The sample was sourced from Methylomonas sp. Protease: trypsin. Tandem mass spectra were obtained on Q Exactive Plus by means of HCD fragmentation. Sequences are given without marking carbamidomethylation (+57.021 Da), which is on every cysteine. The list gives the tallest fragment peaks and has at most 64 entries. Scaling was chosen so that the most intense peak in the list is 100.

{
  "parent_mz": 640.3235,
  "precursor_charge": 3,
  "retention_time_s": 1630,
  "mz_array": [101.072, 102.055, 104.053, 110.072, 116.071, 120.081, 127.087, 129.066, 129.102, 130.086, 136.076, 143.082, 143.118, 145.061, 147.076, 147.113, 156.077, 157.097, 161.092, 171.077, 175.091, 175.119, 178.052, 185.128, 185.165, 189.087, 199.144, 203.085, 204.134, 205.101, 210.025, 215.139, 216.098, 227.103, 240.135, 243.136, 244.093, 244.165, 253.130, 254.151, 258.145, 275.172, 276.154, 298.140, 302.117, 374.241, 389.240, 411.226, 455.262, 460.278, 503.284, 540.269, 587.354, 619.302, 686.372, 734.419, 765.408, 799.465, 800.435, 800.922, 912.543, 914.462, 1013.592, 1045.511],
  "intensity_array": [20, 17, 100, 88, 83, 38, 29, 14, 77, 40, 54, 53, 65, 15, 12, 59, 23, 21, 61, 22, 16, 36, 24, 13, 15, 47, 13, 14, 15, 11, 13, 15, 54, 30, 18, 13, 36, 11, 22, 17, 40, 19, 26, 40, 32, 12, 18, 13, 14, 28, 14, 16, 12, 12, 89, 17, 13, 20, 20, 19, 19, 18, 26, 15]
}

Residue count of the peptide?
It has 17 residues.

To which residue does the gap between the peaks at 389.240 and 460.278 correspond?
For a gap of 71.038, the match is alanine (A), with residue mass 71.037.

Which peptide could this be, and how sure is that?
STMAYTNHTLLPEALEK
Probability correct: 99%
Not ruled out: n/a

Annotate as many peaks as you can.
- imm M, 104.053
- y6, 686.372
- imm H, 110.072
- y1-H2O, 129.102
- a2, 161.092
- y1, 147.113
- internal TN, 216.098
- imm Y, 136.076
- b2, 189.087
- internal PEA, 298.140
- y1-NH3, 130.086
- y2-H2O, 258.145
- b3-H2O, 302.117
- internal PE, 227.103
- y4, 460.278
- y2, 276.154
- y9, 1013.592
- b2-H2O, 171.077
- y7, 799.465
- y8, 912.543
- y3, 389.240
- imm E, 102.055
- internal PEALE, 540.269
- internal MA-CO, 175.091
- internal TL, 215.139
- internal MA, 203.085
- internal LPEA, 411.226
- internal AL, 185.128
- internal LE, 243.136

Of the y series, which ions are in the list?
y1, y2, y3, y4, y6, y7, y8 and y9.

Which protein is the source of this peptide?
Alpha-1,4 glucan phosphorylase (A1507_09170, A0A177NNC2, Methylomonas koyamae), residues 369 to 385; number of other genes with the same peptide: 1.

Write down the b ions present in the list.
b2.